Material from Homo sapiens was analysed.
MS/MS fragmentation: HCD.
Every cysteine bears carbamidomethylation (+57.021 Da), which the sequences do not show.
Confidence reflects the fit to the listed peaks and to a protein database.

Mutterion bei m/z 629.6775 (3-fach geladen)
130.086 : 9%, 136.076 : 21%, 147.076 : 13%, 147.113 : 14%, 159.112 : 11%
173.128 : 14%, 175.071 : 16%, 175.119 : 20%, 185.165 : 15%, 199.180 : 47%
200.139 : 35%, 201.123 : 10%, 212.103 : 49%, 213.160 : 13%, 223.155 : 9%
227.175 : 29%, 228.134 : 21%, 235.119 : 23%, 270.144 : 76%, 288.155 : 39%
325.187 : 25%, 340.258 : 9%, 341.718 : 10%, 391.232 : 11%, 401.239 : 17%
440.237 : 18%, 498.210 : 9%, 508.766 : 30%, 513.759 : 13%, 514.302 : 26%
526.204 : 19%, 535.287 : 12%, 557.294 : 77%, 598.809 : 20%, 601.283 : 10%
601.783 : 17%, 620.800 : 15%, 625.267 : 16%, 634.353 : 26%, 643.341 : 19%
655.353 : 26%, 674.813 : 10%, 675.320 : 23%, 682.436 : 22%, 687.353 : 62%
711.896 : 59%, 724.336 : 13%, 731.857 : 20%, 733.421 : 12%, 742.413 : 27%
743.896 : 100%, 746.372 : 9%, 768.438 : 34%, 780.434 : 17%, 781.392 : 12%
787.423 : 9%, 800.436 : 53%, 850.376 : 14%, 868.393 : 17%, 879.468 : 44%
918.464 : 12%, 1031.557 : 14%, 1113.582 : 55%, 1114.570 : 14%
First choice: SSLIILM[+15.9949]PHHVEPLER
Match probability: 99%
Modified residues: oxidation on M7 | Formula: C84H139N23O24S | Precursor mass error: +1.2 ppm | Intensity explained: 55% | Bonds covered: 10 of 15 | Taxon: Homo sapiens | Order not shown by the fragments: I5-M7, P13-E15
Fragment matches: y1 = 175.12, y4 = 514.30, y5 = 643.34, y6 = 742.41, y7 = 879.47, y7++ = 440.24, y8++ = 508.77, y9 = 1113.58, y9++ = 557.29, y12++ = 743.90, y13++ = 800.44, b2 = 175.07, b3 = 288.16, b4 = 401.24, y12-CH4SO++ = 711.90, y13-CH4SO++ = 768.44, b3-H2O = 270.14, a2 = 147.08, int SL-CO = 173.13, int LI-CO = 199.18, int SL = 201.12, int LI = 227.18, int PH = 235.12, int LII = 340.26